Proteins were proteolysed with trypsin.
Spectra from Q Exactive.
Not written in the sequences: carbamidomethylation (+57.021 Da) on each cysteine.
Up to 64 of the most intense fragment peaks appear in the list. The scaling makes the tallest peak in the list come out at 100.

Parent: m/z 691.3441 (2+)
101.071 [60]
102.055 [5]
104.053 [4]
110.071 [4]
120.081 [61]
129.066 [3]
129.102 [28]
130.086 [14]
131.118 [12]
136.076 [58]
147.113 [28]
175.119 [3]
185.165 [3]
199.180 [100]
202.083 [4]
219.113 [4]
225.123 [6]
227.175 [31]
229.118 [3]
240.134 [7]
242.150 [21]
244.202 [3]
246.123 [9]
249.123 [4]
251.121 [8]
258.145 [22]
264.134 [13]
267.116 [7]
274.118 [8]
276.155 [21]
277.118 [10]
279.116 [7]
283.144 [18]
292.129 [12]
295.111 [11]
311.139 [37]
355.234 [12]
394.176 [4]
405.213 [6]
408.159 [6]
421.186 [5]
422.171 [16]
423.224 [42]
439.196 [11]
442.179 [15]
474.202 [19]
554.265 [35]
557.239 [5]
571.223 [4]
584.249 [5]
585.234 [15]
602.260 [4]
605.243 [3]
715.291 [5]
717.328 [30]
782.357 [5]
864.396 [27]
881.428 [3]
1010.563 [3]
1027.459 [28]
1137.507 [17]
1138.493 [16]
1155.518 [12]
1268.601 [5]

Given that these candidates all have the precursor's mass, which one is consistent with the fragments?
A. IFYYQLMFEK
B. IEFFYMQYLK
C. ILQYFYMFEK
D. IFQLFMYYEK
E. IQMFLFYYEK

C fits best.

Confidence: almost certain, 99%
Fragment matches: imm Q = 101.071; imm E = 102.055; imm M = 104.053; imm F = 120.081; y1-H2O = 129.102; y1-NH3 = 130.086; imm Y = 136.076; y1 = 147.113; a2 = 199.180; b2 = 227.175; int LQ = 242.150; int FE-CO = 249.123; int MF-CO = 251.121; y2-H2O = 258.145; int QY-CO = 264.134; int YM-CO = 267.116; y2 = 276.155; int FE = 277.118; int MF = 279.116; int YF-CO = 283.144; int QY = 292.129; int YM = 295.111; int YF = 311.139; b3 = 355.234; y3-H2O = 405.213; int MFE = 408.159; y3 = 423.224; int QYF = 439.196; int FYM = 442.179; int YFY = 474.202; y4 = 554.265; int YMFE = 571.223; int QYFY = 602.260; int YFYM = 605.243; y5 = 717.328; y6 = 864.396; y7 = 1027.459; y8-H2O = 1137.507; y8-NH3 = 1138.493; y8 = 1155.518; y9 = 1268.601